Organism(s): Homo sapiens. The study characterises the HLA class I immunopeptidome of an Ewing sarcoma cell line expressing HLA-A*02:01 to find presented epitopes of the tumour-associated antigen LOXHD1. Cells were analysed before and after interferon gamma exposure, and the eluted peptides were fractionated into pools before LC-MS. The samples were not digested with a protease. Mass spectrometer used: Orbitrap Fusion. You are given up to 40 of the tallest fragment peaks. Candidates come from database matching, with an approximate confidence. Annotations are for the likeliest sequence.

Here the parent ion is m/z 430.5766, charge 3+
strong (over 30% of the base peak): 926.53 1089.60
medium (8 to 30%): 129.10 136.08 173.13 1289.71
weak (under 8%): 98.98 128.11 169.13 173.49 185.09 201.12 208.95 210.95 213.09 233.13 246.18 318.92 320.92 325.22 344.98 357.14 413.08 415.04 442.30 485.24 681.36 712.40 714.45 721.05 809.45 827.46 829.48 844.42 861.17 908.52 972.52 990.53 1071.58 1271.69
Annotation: 136.08 [Imm-Y], 173.13 [y3 2+], 185.09 [internal PD-CO], 201.12 [b2], 213.09 [internal PD], 246.18 [y2], 325.22 [internal KPV], 357.14 [internal PDGS], 442.30 [y4], 485.24 [internal PDGSK], 714.45 [y7], 829.48 [y8], 908.52 [y9-H2O], 926.53 [y9], 1071.58 [y10-H2O], 1089.60 [y10], 1289.71 [precursor]
Putative peptide: SLYPDGSKPVKV (firm)
Chemical formula: C59H96N14O18
Theoretical neutral mass: 1288.7027 Da
Error: +4.1 ppm
Matched intensity: 81%
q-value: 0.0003
Protein: Transgelin (TAGLN, Q01995)
Protein positions: 68-79